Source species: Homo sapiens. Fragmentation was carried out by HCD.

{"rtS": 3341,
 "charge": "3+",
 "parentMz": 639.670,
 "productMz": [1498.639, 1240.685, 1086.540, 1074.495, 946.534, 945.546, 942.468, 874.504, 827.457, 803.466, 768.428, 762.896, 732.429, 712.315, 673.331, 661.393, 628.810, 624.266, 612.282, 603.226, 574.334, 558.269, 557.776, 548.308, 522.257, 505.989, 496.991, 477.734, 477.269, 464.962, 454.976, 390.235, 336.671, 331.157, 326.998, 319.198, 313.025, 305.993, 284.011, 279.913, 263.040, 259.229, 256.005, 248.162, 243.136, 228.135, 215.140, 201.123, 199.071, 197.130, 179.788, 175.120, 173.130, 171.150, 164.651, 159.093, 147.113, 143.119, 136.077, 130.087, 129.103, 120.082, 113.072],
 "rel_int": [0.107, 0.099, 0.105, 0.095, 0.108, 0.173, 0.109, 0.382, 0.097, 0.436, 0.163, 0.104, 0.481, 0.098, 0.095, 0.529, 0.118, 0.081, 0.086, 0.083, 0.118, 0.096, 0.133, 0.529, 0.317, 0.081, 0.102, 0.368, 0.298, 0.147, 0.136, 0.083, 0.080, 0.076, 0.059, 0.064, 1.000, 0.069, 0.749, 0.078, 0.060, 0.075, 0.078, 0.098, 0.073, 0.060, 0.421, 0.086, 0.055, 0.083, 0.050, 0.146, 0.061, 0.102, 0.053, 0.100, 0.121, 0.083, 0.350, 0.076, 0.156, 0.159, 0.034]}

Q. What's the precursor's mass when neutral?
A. Neutral mass = 3 × (m/z − 1.00728) = 1915.988 Da.

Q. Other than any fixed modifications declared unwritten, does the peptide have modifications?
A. No, none.

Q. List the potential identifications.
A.
1. EISEGNVATAAAAALASAATK (fairly confident, 90%)

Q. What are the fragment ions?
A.
mz,ion
129.103,y_1-H2O
130.087,y_1-NH3
147.113,y_1
215.140,a_2
243.136,b_2
248.162,y_2
319.198,y_3
390.235,y_4
477.269,y_5
548.308,y_6
661.393,y_7
712.315,b_7-NH3
732.429,y_8
803.466,y_9
874.504,y_10
945.546,y_11

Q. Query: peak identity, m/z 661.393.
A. That's y_7 at m/z 661.393, in other words the last 7 residues (LASAATK), charge 1+.